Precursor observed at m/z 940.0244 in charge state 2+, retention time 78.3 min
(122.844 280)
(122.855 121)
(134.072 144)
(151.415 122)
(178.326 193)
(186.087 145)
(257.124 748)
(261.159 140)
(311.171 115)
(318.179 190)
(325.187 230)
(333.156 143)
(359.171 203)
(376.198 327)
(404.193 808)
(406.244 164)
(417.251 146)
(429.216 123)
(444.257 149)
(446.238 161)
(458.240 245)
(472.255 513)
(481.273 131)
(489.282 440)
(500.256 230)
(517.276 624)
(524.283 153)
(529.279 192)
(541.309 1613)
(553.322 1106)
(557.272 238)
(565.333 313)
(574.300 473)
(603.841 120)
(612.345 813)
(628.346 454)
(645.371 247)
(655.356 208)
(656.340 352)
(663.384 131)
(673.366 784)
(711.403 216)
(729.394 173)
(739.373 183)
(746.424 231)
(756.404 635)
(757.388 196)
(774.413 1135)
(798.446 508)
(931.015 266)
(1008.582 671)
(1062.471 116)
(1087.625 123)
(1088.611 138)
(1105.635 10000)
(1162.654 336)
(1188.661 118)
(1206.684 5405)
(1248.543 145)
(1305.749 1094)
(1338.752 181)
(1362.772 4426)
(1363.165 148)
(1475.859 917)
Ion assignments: y11 1105.635, y12 1206.684, y14 1362.772, y5 541.309, b8 774.413, y11++ 553.322, y13 1305.749, y15 1475.859, y6 612.345, b4 404.193, b7 673.366, b3 257.124, y10 1008.582, b8-H2O 756.404, b5 517.276, y8 798.446, b6 574.300, a5 489.282, b7-NH3 656.340, a4 376.198, int. PPISVA 565.333, prec-H2O++ 931.015, a7 645.371, b6-NH3 557.272, b7-H2O 655.356, b8-NH3 757.388, int. FLG 318.179, b14 1338.752, int. GQFL 446.238, y5-NH3 524.283, y4 444.257, int. FLGV 417.251, int. GQ 186.087, int. GQF 333.156, int. FL 261.159, y11-NH3 1088.611, y11-H2O 1087.625, y12++ 603.841
Match: AGQFLGVTPPISVAPPTAR
Est. probability: 99%
Modified residues: none
Mass error: -1.1 ppm
Bonds covered: 11 of 18
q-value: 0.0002
Order taken from the database: A1-Q3, P10-I11, S12-V13, P16-R19

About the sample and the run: Species in the dataset: Yarrowia lipolytica and Rhodotorula toruloides. Sample conditions: strain: IFO0880; material: cells; method: label-free data-dependent acquisition, Orbitrap Fusion Lumos. The digest was prepared with trypsin. Tandem mass spectra were obtained by HCD.